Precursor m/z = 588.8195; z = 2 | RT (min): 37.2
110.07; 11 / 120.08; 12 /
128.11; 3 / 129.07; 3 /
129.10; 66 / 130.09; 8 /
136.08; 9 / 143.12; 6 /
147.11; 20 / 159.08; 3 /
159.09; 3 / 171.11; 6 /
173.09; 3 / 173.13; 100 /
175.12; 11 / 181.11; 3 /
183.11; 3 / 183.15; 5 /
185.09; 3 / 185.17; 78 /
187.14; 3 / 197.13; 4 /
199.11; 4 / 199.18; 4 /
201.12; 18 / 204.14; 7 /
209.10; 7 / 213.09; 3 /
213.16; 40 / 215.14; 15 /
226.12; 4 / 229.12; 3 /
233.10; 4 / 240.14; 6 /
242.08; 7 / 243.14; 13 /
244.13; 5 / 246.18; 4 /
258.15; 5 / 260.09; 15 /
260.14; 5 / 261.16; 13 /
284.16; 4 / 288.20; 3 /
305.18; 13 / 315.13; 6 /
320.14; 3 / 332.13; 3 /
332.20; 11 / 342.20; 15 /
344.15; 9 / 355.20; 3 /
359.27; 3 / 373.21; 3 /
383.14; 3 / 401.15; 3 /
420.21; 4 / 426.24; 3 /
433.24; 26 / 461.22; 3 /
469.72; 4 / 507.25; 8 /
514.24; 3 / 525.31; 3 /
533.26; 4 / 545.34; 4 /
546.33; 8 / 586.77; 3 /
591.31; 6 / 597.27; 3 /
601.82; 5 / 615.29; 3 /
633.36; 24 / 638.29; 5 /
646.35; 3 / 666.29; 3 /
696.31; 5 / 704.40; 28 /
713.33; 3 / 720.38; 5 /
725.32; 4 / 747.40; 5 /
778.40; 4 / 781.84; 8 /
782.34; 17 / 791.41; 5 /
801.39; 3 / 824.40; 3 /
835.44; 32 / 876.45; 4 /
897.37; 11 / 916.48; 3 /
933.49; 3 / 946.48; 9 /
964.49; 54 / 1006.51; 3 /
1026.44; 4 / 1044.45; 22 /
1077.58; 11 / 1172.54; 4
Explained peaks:
- y1, 147.11
- y2, 261.16
- y3, 332.20
- y4, 433.24
- y5, 546.33
- y6, 633.36
- y7, 704.40
- y8, 835.44
- y9, 964.49
- y10, 1077.58
- b2, 213.16
- b3, 342.20
- b9, 916.48
- y1-H2O, 129.10
- y1-NH3, 130.09
- y2-NH3, 244.13
- y9-H2O, 946.48
- a2, 185.17
- int EMA, 332.13
- int ASIT, 373.21
Peptide call: VLEMASITANK (prob. 99%)
PTMs: none
Formula: C50H89N13O17S
Theoretical neutral mass: 1175.6220 Da
Mass error: +2.1 ppm
Intensity explained: 46%
Cleavages seen: 10 of 10
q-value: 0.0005
Neutral mass: 1175.624 Da
Residues whose order the peaks leave open: none

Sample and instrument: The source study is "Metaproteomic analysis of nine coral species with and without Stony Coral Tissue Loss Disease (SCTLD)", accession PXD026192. The sample: organism: Pseudodiploria clivosa; material: coral nubbin (tissue with skeleton). Proteins were digested with trypsin. The measurements were made on Orbitrap Fusion Lumos.